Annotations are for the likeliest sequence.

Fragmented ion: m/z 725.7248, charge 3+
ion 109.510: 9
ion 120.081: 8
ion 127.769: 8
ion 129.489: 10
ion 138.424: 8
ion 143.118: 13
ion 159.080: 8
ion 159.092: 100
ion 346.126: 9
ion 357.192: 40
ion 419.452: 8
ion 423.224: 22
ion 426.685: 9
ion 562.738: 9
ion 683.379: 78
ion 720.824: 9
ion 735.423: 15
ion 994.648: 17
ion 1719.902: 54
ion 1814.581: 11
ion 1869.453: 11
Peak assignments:
y(7)	683.379
y(17)	1719.902
b(3)	357.192
a(2)	143.118
PPID internal	423.224
F immonium	120.081
W immonium	159.092
Best match: GLWVPPIDPLFGEAPPLSGGR (prob. 0.60)

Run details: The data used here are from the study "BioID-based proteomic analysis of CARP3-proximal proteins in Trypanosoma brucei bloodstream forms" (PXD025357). Sample: Trypanosoma brucei. Sample conditions: material: cells; time: bloodstream form. The proteins had been digested by trypsin. Instrument: Q Exactive. Processing: isotope clusters collapsed and converted to charge 1; other peaks left as measured.